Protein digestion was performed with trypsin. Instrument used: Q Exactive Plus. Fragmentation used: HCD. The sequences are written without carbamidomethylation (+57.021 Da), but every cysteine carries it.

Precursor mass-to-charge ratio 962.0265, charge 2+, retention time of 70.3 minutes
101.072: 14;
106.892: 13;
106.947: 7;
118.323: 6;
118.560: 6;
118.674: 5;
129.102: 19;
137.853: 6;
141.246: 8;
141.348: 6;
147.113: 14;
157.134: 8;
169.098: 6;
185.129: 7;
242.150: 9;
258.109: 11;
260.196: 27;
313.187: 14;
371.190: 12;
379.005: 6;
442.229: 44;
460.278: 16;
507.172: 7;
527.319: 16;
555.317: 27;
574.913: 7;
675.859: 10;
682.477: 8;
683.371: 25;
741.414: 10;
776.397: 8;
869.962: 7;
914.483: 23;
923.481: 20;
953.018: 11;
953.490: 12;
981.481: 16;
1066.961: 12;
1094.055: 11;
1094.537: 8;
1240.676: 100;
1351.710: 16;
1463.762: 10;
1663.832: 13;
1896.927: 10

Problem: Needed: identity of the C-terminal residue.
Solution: K, that is, lysine.

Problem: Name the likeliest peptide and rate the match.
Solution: ALQELQPTKPLEDAEIK (99%)

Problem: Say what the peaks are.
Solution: 101.07 = Q immonium, 129.10 = y1-H2O, 147.11 = y1, 157.13 = a2, 185.13 = b2, 242.15 = internal-LQ, 258.11 = internal-QE, 260.20 = y2, 313.19 = b3, 371.19 = internal-LQE, 442.23 = b4, 460.28 = y4, 527.32 = a5, 555.32 = b5, 675.86 = y12-H2O 2+, 683.37 = b6, 741.41 = y13 2+, 869.96 = y15 2+, 914.48 = y8, 953.02 = p-H2O 2+, 1240.68 = y11, 1351.71 = y12-NH3, 1463.76 = b13